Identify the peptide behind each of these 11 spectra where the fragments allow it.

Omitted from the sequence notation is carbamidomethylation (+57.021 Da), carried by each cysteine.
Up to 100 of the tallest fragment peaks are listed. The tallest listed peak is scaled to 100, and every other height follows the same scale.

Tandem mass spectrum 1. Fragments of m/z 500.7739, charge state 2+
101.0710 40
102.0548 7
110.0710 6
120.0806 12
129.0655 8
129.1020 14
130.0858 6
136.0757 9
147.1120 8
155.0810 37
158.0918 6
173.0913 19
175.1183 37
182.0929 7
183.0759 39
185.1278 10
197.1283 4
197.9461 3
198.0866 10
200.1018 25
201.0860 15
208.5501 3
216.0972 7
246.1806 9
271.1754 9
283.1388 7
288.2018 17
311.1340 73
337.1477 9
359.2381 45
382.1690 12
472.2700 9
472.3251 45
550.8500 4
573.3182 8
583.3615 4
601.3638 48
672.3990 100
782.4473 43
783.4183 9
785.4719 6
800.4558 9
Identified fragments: 175.12 (y1 +R), 288.20 (y2 +L), 359.24 (y3 +A), 472.33 (y4 +L), 601.36 (y5 +E), 672.40 (y6 +A), 800.46 (y7 +Q), 201.09 (b2 +EA), 158.09 (y1-17), 271.18 (y2-17), 782.45 (y7-18), 183.08 (b2-18), 311.13 (b3-18), 382.17 (b4-18), 102.05 (a1), 173.09 (a2), 185.13 (LA internal), 200.10 (AQ internal), 101.07 (imm(Q))
Assignment: EAQAELALR, probability 99%
Observed mass: 999.533 Da

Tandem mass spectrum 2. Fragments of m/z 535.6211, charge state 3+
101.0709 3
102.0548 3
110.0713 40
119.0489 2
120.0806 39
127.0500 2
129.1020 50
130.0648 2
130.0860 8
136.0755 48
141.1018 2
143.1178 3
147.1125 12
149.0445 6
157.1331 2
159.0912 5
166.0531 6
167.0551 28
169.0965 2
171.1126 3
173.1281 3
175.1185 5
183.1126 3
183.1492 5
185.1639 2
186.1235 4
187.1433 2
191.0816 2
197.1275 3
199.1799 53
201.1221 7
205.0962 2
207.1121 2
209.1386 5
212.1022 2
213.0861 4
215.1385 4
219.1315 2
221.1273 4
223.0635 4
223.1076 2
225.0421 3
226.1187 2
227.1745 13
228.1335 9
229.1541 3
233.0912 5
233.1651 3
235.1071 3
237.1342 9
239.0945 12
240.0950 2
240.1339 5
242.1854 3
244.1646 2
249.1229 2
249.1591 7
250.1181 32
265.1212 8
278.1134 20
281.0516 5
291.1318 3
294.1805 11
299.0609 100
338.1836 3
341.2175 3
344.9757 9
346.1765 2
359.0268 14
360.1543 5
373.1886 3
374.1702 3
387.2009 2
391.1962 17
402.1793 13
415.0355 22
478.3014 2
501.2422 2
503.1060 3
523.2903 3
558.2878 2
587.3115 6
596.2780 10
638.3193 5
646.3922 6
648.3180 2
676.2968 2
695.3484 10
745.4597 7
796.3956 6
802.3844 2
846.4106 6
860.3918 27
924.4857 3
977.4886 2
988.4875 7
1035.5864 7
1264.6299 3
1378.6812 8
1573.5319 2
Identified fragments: 166.05 (y1 +M[+15.9949]), 265.12 (y2 +V), 402.18 (y3 +H), 501.24 (y4 +V), 648.32 (y5 +F), 860.39 (y7 +PD), 988.49 (y8 +K), 1264.63 (y10 +YI), 1378.68 (y11 +N), 227.17 (b2 +LL), 341.22 (b3 +N), 745.46 (b6 +YIK), 102.05 (y1-64), 201.12 (y2-64), 338.18 (y3-64), 796.40 (y7-64), 924.49 (y8-64), 199.18 (a2), 360.15 (PDF internal), 391.20 (LNY internal), 596.28 (PDFVH internal), 695.35 (PDFVHV internal), 110.07 (imm(H)), 120.08 (imm(F)), 136.08 (imm(Y))
Assignment: LLNYIKPDFVHVM[+15.9949], probability 95%
Observed mass: 1603.841 Da

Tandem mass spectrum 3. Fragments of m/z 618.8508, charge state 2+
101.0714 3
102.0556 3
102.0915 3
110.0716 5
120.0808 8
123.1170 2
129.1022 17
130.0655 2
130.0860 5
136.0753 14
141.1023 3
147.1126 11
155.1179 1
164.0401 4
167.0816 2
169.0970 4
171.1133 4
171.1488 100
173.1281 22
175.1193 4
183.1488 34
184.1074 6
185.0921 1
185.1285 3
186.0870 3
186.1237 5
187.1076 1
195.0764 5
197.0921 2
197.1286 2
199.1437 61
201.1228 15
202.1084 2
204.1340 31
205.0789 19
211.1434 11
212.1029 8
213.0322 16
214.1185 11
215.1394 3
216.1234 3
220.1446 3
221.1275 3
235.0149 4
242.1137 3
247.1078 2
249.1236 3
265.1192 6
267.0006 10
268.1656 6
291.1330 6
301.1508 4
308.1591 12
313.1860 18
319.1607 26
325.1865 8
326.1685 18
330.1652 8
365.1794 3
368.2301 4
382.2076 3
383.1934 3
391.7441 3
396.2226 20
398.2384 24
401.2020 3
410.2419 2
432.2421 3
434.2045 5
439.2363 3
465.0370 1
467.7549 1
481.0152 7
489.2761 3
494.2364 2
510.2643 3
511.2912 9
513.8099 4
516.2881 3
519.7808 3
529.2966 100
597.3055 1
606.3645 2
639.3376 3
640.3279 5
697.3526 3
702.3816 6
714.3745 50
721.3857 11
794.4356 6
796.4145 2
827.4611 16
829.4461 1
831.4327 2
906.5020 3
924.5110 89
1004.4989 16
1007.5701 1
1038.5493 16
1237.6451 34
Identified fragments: no assignments
Assignment: no reliable match
Observed mass: 1235.687 Da

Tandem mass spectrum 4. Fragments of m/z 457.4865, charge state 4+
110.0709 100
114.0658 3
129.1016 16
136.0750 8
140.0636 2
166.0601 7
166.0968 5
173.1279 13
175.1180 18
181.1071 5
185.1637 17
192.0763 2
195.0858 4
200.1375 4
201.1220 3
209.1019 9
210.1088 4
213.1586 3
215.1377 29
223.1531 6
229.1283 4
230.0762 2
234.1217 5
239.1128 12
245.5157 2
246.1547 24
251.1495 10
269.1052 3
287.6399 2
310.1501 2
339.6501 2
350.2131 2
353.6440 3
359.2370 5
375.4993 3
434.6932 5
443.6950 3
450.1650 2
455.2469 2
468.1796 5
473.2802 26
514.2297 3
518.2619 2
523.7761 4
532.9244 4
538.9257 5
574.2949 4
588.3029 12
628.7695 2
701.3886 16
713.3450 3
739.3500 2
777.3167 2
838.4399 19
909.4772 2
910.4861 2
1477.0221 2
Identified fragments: 246.15 (y2 +GR[+14.0157]), 359.24 (y3 +I), 473.28 (y4 +N), 588.30 (y5 +D), 701.39 (y6 +L), 838.44 (y7 +H), 909.48 (y8 +A), 455.25 (y8^2), 523.78 (y9^2 +H), 574.29 (y10^2 +T), 739.35 (y13^2 +TND), 538.93 (y14^3 +H), 213.16 (b2 +VL), 350.21 (b3 +H), 229.13 (y2-17), 185.16 (a2), 181.11 (HA-28 internal), 209.10 (HA internal), 223.15 (LH-28 internal), 230.08 (ND internal), 239.11 (HT internal), 251.15 (LH internal), 310.15 (THA internal), 468.18 (HTND internal), 110.07 (imm(H)), 910.49 (y8 iso1)
Assignment: VLHTNDTHAHLDNIGR[+14.0157], probability 70%
Observed mass: 1825.917 Da

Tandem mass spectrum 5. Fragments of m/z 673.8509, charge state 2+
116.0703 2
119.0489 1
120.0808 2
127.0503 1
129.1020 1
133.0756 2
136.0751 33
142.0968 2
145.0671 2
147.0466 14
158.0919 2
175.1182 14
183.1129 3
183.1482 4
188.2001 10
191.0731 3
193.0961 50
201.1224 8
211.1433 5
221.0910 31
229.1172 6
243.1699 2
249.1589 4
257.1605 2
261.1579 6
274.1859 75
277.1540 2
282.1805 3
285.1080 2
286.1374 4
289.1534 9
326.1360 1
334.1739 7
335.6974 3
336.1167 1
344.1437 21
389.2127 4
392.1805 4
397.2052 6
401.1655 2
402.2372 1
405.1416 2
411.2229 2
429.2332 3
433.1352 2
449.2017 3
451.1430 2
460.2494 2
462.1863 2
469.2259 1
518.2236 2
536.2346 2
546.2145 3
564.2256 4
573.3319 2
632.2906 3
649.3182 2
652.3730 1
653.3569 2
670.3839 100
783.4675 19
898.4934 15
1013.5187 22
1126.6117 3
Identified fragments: no assignments
Assignment: unassigned
Observed mass: 1345.687 Da

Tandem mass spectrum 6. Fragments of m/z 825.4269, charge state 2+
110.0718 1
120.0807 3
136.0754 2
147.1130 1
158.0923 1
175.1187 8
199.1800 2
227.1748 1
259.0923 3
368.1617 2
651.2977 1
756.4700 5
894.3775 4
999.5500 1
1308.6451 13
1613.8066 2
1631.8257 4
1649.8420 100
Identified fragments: 175.12 (y1 +R), 756.47 (y7), 999.55 (y10 +AGD), 1308.65 (y13 +SAE[+21.9819]), 227.17 (b2 +LL), 651.30 (b6), 894.38 (b9 +AGD), 158.09 (y1-17), 199.18 (a2), 1649.84 (parent)
Assignment: LLDSAEAGDNIGALLR + a sodium ion in place of a proton (+21.982 Da) (site open), probability 40%
Observed mass: 1648.839 Da

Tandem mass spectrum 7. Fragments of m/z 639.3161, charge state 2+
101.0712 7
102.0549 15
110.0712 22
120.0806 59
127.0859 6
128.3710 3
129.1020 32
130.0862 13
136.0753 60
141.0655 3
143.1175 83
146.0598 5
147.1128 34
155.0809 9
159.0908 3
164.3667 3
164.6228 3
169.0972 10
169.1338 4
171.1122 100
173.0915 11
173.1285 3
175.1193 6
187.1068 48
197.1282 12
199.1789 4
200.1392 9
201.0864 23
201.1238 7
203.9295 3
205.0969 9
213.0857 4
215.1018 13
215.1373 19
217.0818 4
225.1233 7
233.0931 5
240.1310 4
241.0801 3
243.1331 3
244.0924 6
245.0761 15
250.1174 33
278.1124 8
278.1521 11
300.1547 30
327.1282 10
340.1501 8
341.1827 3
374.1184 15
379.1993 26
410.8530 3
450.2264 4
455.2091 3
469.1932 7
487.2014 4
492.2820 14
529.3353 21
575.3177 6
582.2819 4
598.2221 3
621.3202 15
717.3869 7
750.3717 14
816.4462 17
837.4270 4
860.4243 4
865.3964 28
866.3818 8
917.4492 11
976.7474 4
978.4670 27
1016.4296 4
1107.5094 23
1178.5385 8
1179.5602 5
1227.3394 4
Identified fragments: no assignments
Assignment: no peptide assigned
Observed mass: 1276.618 Da

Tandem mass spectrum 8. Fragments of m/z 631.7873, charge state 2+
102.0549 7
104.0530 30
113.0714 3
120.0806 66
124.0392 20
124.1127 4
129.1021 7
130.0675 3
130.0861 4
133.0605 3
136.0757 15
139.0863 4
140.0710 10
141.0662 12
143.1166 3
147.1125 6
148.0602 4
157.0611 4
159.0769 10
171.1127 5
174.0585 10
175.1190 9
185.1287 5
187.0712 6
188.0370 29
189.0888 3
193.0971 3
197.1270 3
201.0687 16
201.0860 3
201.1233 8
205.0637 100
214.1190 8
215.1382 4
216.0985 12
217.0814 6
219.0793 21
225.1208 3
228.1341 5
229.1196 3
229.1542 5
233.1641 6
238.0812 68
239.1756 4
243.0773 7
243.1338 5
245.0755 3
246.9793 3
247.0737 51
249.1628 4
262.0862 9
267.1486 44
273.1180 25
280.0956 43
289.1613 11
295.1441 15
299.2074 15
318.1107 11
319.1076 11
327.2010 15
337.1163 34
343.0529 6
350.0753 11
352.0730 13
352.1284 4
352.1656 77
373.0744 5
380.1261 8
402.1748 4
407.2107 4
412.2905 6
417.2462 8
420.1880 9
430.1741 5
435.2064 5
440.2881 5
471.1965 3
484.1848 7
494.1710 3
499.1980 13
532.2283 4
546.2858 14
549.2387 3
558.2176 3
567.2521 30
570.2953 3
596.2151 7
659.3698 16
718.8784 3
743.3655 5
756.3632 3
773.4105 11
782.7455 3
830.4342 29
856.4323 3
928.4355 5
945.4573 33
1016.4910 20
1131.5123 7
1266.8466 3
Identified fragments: 148.06 (y1 +E), 417.25 (y3 +RI), 546.29 (y4 +E), 659.37 (y5 +L), 773.41 (y6 +N), 830.43 (y7 +G), 945.46 (y8 +N[+0.9840]), 1016.49 (y9 +A), 1131.51 (y10 +D), 247.07 (b2 +MD), 318.11 (b3 +A), 243.13 (y2-18), 407.21 (y7-17^2), 928.44 (y8-17), 219.08 (a2), 102.05 (imm(E)), 104.05 (imm(M))
Assignment: MDAN[+0.9840]GNLERIE, probability 99%
Observed mass: 1261.560 Da

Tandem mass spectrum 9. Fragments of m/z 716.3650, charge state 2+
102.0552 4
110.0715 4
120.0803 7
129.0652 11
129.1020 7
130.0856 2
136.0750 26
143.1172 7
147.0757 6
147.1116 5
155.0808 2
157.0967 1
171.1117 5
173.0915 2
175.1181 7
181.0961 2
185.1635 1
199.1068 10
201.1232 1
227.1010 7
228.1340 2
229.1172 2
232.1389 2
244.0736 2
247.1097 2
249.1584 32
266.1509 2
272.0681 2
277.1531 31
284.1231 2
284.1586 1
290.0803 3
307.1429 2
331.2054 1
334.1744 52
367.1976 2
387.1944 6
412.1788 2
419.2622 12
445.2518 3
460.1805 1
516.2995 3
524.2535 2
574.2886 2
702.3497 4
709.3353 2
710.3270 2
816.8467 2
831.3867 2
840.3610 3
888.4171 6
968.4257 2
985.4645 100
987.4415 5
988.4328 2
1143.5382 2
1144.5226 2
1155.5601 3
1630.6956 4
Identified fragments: no assignments
Assignment: unassigned
Observed mass: 1430.715 Da

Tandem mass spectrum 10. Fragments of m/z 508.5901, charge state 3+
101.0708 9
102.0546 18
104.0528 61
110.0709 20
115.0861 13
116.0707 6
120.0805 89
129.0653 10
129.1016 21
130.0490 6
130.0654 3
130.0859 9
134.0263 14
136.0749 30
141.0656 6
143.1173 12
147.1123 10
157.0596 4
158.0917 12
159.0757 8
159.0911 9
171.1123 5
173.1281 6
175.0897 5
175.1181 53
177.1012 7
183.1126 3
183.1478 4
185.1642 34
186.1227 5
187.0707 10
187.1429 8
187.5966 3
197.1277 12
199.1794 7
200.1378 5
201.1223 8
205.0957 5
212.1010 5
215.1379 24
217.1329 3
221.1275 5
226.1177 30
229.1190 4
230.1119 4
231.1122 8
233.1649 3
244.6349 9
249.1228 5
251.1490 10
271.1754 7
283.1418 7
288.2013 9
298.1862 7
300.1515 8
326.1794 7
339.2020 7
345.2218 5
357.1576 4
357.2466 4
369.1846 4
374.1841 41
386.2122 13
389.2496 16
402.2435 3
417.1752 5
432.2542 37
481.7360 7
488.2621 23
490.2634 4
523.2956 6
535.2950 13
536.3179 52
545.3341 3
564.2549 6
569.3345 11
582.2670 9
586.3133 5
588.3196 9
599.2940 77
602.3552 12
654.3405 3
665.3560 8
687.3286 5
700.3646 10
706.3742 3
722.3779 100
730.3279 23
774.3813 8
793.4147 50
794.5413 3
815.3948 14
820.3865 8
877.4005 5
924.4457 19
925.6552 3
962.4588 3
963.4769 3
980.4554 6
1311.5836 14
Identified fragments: 175.12 (y1 +R), 288.20 (y2 +L), 389.25 (y3 +T), 536.32 (y4 +F), 665.36 (y5 +E), 722.38 (y6 +G), 793.41 (y7 +A), 924.45 (y8 +M), 186.12 (b2 +KG), 374.18 (b4 +GM), 187.60 (b4^2), 599.29 (b6 +PQ), 300.15 (b6^2), 730.33 (b7 +M), 158.09 (y1-17), 271.18 (y2-17), 226.12 (b3-17), 357.16 (b4-17), 582.27 (b6-17), 129.07 (AG internal), 159.08 (GE-28 internal), 187.07 (GE internal), 187.14 (TL-28 internal), 197.13 (TL-18 internal), 215.14 (TL internal), 221.13 (FT-28 internal), 231.11 (FT-18 internal), 249.12 (FT internal), 101.07 (imm(Q)), 102.05 (imm(E)), 104.05 (imm(M)), 120.08 (imm(F))
Assignment: KGGMPQMAGEFTLR picked at isotope +1, probability 99%
Observed mass: 1522.748 Da (M+1 peak)

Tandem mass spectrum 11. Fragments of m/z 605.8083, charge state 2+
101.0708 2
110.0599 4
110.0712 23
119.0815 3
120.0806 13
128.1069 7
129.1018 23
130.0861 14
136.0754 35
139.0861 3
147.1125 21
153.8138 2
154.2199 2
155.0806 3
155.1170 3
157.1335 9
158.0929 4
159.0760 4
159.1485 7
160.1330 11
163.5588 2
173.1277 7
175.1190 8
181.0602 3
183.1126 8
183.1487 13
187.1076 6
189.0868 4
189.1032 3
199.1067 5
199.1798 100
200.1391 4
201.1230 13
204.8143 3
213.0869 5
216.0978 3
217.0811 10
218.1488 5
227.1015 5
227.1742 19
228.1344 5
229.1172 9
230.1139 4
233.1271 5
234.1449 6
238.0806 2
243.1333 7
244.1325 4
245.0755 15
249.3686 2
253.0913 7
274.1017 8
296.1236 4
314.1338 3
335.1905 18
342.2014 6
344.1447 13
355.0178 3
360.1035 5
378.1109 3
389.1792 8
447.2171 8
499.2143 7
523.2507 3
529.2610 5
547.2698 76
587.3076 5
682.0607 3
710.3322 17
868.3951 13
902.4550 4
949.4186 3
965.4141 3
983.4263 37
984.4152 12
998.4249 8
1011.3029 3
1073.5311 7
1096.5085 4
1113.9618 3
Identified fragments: 147.11 (y1 +K), 234.14 (y2 +S), 335.19 (y3 +T), 547.27 (y5 +PD), 710.33 (y6 +Y), 868.40 (y8 +GT), 983.43 (y9 +D), 1096.51 (y10 +L), 227.17 (b2 +IL), 342.20 (b3 +D), 129.10 (y1-18), 130.09 (y1-17), 529.26 (y5-18), 965.41 (y9-18), 199.18 (a2), 159.08 (GT internal), 189.09 (TS internal), 201.12 (LD-28 internal), 213.09 (PD internal), 217.08 (DT internal), 229.12 (LD internal), 274.10 (DGT internal), 296.12 (PDT-18 internal), 314.13 (PDT internal), 136.08 (imm(Y))
Assignment: ILDGTYPDTSK picked at isotope +1, probability 90%
Observed mass: 1209.602 Da (M+1 peak)

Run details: The proteins underwent trypsin digestion. Tandem mass spectra were obtained on Q Exactive. Where isotope peaks gave a fragment's charge, it was converted to its singly charged m/z.